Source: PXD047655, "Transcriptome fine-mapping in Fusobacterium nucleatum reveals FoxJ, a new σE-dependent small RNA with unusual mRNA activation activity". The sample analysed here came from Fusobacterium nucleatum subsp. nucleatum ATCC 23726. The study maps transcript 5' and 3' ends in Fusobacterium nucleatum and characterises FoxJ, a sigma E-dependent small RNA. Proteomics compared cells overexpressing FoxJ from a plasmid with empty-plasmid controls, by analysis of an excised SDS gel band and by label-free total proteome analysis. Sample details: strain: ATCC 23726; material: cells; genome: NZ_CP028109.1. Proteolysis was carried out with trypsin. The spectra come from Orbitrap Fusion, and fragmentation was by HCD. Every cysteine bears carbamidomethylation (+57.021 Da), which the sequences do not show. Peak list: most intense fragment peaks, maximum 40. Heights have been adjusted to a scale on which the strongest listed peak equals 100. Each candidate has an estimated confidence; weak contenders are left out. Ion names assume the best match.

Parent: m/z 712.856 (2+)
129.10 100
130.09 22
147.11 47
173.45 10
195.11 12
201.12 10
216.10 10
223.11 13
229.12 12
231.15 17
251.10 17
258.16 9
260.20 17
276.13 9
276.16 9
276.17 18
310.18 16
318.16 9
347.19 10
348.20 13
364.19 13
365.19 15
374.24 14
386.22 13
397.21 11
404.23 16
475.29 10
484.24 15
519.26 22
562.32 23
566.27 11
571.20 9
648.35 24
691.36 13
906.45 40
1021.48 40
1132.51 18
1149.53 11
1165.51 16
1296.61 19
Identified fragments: {"147.11": "y(1)", "260.20": "y(2)", "374.24": "y(3)", "475.29": "y(4)", "562.32": "y(5)", "691.36": "y(6)", "906.45": "y(8)", "1021.48": "y(9)", "1149.53": "y(10)", "1296.61": "y(11)", "276.17": "b(2)", "404.23": "b(3)", "519.26": "b(4)", "1165.51": "b(10)", "129.10": "y(1)-H2O", "130.09": "y(1)-NH3", "1132.51": "y(10)-NH3", "566.27": "y(10)-H2O^2", "258.16": "b(2)-H2O", "386.22": "b(3)-H2O", "216.10": "SQ internal", "276.13": "FQ internal"}
Ranking:
1. KFQN[+0.9840]SQESTNIK, 0.99
PTMs: deamidation on N4
Monoisotopic mass: 1423.6943 Da
Matched intensity: 68%
Bonds covered: 10 of 11
Source protein: TolC family protein (HMPREF0397_1344, D5RDQ9)
Order not shown by the fragments: S5-Q6